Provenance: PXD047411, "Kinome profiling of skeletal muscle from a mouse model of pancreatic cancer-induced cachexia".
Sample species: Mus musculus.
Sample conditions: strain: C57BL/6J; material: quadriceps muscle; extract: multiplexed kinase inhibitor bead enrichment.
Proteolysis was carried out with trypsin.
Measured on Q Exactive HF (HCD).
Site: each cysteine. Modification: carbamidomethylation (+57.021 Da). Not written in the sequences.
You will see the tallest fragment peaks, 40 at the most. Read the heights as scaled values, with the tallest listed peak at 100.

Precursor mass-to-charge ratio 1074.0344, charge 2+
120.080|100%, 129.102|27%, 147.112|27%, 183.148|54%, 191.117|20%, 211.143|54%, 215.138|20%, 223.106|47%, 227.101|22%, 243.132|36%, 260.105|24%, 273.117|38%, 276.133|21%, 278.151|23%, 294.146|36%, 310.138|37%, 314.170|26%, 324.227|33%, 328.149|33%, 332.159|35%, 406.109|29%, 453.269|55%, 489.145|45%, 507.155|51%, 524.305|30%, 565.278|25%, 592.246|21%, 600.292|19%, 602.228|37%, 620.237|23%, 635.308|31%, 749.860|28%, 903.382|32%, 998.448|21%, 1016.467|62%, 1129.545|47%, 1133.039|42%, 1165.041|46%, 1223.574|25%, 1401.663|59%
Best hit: MQGTLEDQIISANPLLEAFG
Conf.: 90%
Other possibilities: none
Modifications: none | Molecular formula: C94H151N23O32S | Theoretical neutral mass: 2146.0616 Da | Intensity explained: 44% | Cleavages seen: 7 of 19 | Observed mass: 2146.054 Da | Cleavage: one end was not made by the enzyme | Order not fixed by the main ion series: M1-Q2, G3-Q8, S11-N13, P14-E17, F19-G20
Fragment ions:
| m/z | ion |
|---|---|
| 120.080 | F immonium |
| 223.106 | y2 |
| 260.105 | b2 |
| 273.117 | SAN internal |
| 276.133 | y3-H2O |
| 294.146 | y3 |
| 314.170 | LEA internal |
| 324.227 | PLL internal |
| 453.269 | PLLE internal |
| 524.305 | PLLEA internal |
| 903.382 | b8 |
| 998.448 | b9-H2O |
| 1016.467 | b9 |
| 1129.545 | b10 |
| 1401.663 | b13 |